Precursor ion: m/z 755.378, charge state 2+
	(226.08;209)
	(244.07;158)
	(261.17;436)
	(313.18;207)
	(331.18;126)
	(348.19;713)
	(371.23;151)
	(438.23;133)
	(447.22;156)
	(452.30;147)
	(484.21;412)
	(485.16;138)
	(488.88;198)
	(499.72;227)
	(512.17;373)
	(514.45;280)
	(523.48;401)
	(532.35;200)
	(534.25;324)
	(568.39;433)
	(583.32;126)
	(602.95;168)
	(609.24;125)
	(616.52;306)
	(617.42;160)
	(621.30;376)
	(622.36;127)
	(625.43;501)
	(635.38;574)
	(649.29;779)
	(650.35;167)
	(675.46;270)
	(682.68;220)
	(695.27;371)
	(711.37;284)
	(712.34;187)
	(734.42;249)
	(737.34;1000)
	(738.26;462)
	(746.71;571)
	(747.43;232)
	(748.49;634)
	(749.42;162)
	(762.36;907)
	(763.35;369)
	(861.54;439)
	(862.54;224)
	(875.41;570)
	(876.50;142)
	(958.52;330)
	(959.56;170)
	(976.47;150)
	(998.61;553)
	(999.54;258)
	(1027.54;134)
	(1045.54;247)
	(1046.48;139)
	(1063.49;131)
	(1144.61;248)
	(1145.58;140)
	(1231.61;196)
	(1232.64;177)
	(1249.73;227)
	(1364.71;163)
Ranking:
* MENHHIITSVSNK | 0.99
Formula: C63H104N20O21S
Bonds covered: 9 of 12
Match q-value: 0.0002
Neutral mass: 1508.741 Da
Labelled peaks: 244.07: y2-17 or b2-17; 261.17: y2 or b2; 331.18: y3-17; 348.19: y3; 438.23: b7(2+); 447.22: y4; 484.21: a4; 488.88: b8(2+); 499.72: y9(2+); 512.17: b4; 532.35: b9(2+); 534.25: y5; 568.39: y10(2+); 621.30: a5; 625.43: y11(2+) or b11(2+); 635.38: y6; 649.29: b5; 650.35: b5 isotope; 734.42: a6; 746.71: precursor-18(2+); 748.49: y7; 749.42: y7 isotope; 762.36: b6; 763.35: b6 isotope; 861.54: y8; 862.54: y8 isotope; 875.41: b7; 876.50: b7 isotope; 958.52: b8-18; 959.56: b8-18 isotope; 976.47: b8; 998.61: y9; 999.54: y9 isotope; 1045.54: b9-18; 1063.49: b9; 1144.61: b10-18; 1231.61: b11-18; 1249.73: y11

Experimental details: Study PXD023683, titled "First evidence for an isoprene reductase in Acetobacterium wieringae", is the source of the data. Sample details: organism: enrichment culture (Acetobacterium wieringae and Comamonas sp.); material: cells; medium: H2/bicarbonate minimal medium; treatment: no isoprene; time: 10 days. For digestion, trypsin was used. Note that the data were acquired on Orbitrap Fusion Lumos with HCD fragmentation. Fragment masses are of low resolution, good to about 0.5 m/z.